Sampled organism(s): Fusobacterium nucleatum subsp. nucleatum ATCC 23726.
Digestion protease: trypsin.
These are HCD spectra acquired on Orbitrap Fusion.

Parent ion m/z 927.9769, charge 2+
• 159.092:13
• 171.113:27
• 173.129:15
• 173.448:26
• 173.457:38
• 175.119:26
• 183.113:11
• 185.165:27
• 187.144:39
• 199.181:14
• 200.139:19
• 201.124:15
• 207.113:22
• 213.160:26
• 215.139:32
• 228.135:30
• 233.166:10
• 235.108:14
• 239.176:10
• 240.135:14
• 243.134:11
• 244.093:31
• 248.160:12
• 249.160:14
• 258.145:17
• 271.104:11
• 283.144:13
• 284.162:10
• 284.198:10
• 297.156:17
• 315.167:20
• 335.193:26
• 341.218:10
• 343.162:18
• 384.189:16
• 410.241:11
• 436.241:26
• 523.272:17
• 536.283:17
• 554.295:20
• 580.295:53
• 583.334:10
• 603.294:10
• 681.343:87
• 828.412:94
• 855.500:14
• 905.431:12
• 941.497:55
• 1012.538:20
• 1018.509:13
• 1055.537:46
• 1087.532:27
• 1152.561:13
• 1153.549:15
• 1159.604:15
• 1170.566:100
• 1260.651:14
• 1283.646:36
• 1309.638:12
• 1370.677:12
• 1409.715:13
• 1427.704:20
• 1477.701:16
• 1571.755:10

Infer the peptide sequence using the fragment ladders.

Precursor m/z 927.9769 at 2+ works out to 1853.939 Da neutral mass.

y series, C-terminal end first, starting from the mass of water plus a proton (19.018):
y2 248.160: +229.142 = a gap that may be K + T (this step gives no order)
y3 335.193: +87.033 = S
y4 436.241: +101.048 = T
y5 523.272: +87.031 = S
y6 580.295: +57.023 = G
y7 681.343: +101.048 = T
y8 828.412: +147.069 = F
y9 941.497: +113.085 = L/I
y10 1055.537: +114.040 = N
y11 1170.566: +115.029 = perhaps D
y12 1283.646: +113.080 = L/I
y13 1370.677: +87.031 = S
y14 1427.704: +57.027 = G
y16 1571.755: +144.051 = a gap that may be G + S (this step gives no order)
Delta mass, final y ion to intact peptide (MH+): 283.19 = a stretch of undetermined residues

The b-ion series, read from the N-terminus, with a start of 1.007 (one proton):
b2 171.113: +170.106 = a gap that may be A + V, or G + L/I (this step gives no order)
b3 284.198: +113.085 = L/I
b4 341.218: +57.020 = G

Between the cleavages of b 341.218 and y 1427.704, by the precursor mass: 87.03 = S

These steps get as far as (170.106 Da)LGSGSL(115.029 Da)NLFTGSTS(229.142 Da), leaving the gaps open. L = Leu or Ile.

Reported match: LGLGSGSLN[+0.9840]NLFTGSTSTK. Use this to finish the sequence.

170.106 = LG (calculated 170.106)
115.029 = N[+0.9840] (calculated 115.027)
229.142 = TK (calculated 229.143)
Calculated mass 1853.937 Da; observed 1853.939 Da.

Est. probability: 0.95
Identified fragments:
1170.566  y11
828.412  y8
681.343  y7
941.497  y9
580.295  y6
1055.537  y10
1283.646  y12
228.135  internal-NL
171.113  b2
335.193  y3
436.241  y4
1427.704  y14
315.167  internal-GLGS
554.295  b7-H2O
200.139  internal-NL-CO
343.162  internal-LN[+0.9840]N
523.272  y5
258.145  internal-LGS
173.129  internal-SL-CO
1153.549  y11-NH3
201.124  internal-SL
240.135  internal-LGS-H2O
1152.561  y11-H2O
248.160  y2
1370.677  y13
183.113  internal-SL-H2O
410.241  b5-H2O
341.218  b4
1571.755  y16
284.198  b3